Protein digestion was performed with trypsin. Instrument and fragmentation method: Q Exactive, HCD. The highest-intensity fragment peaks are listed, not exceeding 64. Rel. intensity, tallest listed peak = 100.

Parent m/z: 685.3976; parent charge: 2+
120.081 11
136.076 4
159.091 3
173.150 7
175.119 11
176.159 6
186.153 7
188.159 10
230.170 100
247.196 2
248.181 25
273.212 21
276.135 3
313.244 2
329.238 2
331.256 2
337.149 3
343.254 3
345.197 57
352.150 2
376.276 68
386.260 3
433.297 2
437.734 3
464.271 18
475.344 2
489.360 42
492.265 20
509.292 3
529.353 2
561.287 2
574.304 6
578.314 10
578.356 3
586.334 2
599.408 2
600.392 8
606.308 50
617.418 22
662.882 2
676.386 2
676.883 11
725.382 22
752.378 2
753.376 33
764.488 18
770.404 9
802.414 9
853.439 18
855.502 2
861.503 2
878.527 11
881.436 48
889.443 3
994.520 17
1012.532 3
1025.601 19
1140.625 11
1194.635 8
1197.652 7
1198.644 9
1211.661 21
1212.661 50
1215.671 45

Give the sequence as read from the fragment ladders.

The precursor sits at m/z 685.3976 with charge 2+, so the neutral mass is 1368.781 Da.

Beginning at water plus a proton (19.018), read the y ions from the C-terminus:
y1 376.276: +357.258 = K(+229.16)
y2 489.360: +113.084 = L/I
y3 617.418: +128.058 = Q
y4 764.488: +147.070 = F
y5 878.527: +114.039 = N
y6 1025.601: +147.074 = F
Beyond the last y ion, up to the whole peptide (MH+): 344.19 = D with the terminal +229.16

b ladder, read from the N-terminal end, beginning with a proton (1.007):
b1 345.197: +344.190 = D with the terminal +229.16
b2 492.265: +147.068 = F
b3 606.308: +114.043 = N
b4 753.376: +147.068 = F
b5 881.436: +128.060 = Q
b6 994.520: +113.084 = L/I
Final b -> MH+ less water: 357.26 = K(+229.16)

We match the spectrum to [+229.1629]-DFNFQLK[+229.1629], calculated mass 1368.781 Da. The ladders do not distinguish L from I.

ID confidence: 0.99
Matched peaks:
| m/z | ion |
|---|---|
| 120.081 | imm(F) |
| 230.170 | cleaved tag |
| 276.135 | internal FQ |
| 345.197 | b(1) |
| 376.276 | y(1) |
| 464.271 | a(2) |
| 489.360 | y(2) |
| 492.265 | b(2) |
| 578.314 | a(3) |
| 599.408 | y(3)-H2O |
| 600.392 | y(3)-NH3 |
| 606.308 | b(3) |
| 617.418 | y(3) |
| 676.386 | prec-H2O++ |
| 676.883 | prec-NH3++ |
| 725.382 | a(4) |
| 753.376 | b(4) |
| 764.488 | y(4) |
| 853.439 | a(5) |
| 861.503 | y(5)-NH3 |
| 878.527 | y(5) |
| 881.436 | b(5) |
| 994.520 | b(6) |
| 1025.601 | y(6) |